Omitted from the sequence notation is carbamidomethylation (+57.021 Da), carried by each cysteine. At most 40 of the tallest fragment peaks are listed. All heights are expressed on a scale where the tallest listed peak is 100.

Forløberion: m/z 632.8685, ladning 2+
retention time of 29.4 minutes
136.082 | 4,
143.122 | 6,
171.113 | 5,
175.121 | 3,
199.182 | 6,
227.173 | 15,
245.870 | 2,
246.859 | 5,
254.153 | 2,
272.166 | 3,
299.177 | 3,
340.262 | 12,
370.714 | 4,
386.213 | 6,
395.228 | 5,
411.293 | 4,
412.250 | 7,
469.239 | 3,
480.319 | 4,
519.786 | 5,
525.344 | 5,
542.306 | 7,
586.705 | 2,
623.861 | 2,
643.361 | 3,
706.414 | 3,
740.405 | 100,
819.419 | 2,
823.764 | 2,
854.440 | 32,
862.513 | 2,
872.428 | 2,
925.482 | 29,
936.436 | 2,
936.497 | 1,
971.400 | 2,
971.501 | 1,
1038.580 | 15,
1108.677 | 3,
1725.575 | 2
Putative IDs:
#1 LLLANPTGVNPR: secure
Modified residues: none | Chemical formula: C56H97N17O16 | Calculated mass: 1263.7299 Da | Mass error: -5.9 ppm | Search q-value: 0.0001 | Protein match: Actin cytoskeleton-regulatory complex protein (CEY00_Acc10345, A0A2R6R5M6) | Neutral mass: 1263.722 Da | Residues the ladder does not order: G8-V9
Identified fragments:
m/z 740.405: y7
m/z 854.440: y8
m/z 925.482: y9
m/z 1038.580: y10
m/z 227.173: b2
m/z 340.262: b3
m/z 542.306: y5
m/z 199.182: a2
m/z 386.213: y3
m/z 519.786: y10 2+
m/z 525.344: b5
m/z 411.293: b4
m/z 175.121: y1
m/z 272.166: y2
m/z 469.239: internal-PTGVN
m/z 643.361: y6
m/z 706.414: b7-NH3
m/z 623.861: precursor-H2O 2+
m/z 862.513: b9-NH3

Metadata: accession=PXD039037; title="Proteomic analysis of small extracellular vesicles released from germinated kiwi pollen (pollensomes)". The material is from Actinidia chinensis. EVs pelleted by ultracentrifugation (100000 g) from germination medium, lysed in RIPA, S-trap trypsin digestion, RP-HPLC (C18 microflow) on TripleTOF 6600+, data-dependent acquisition (Top 30). The sample: material: extracellular vesicles from pollen; treatment: germinated pollen; medium: germination medium (10% sucrose, boric acid, calcium nitrate). The proteins had been digested by trypsin. Measurements were performed with TripleTOF 6600 as the instrument.